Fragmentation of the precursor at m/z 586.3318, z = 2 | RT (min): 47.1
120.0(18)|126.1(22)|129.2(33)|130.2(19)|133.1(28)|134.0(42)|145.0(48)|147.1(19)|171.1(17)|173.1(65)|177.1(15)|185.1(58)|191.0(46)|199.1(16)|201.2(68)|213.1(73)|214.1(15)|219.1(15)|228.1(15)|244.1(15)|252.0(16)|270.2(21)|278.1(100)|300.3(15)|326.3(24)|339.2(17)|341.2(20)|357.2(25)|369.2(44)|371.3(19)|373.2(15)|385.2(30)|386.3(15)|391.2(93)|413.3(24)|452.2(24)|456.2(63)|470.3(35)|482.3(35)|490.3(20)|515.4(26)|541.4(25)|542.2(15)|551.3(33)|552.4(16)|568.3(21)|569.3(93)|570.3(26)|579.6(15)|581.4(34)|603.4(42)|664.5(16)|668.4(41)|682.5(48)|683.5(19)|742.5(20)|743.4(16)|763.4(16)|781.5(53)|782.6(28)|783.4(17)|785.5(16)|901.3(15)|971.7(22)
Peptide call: ISPTAVLVISGD - 0.98
Modifications: none
Chemical formula: C52H90N12O18
Calculated monoisotopic mass: 1170.6496 Da
Mass error: -0.5 ppm
Share of listed intensity explained: 50%
Protein match: Sporulation protein YtfJ (Ccel_0378, B8I5U6)
Protein positions: 75-86
Termini: one end was not made by the enzyme
Residues whose order the peaks leave open: I1-S2, P3-A5
Peak identities:
134.0 y1
191.0 y2
278.1 y3
391.2 y4
490.3 y5
603.4 y6
971.7 y10
201.2 b2
470.3 b5
569.3 b6
682.5 b7
781.5 b8
373.2 y4-H2O
452.2 b5-H2O
551.3 b6-H2O
664.5 b7-H2O
763.4 b8-H2O
173.1 a2
270.2 a3
371.3 a4
541.4 a6
552.4 b6-H2O isotope
570.3 b6 isotope
683.5 b7 isotope
782.6 b8 isotope

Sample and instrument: Digestion: trypsin. The instrument was LTQ Orbitrap Elite, and the fragmentation method was HCD. The fragment scans are low resolution (about ±0.5 m/z).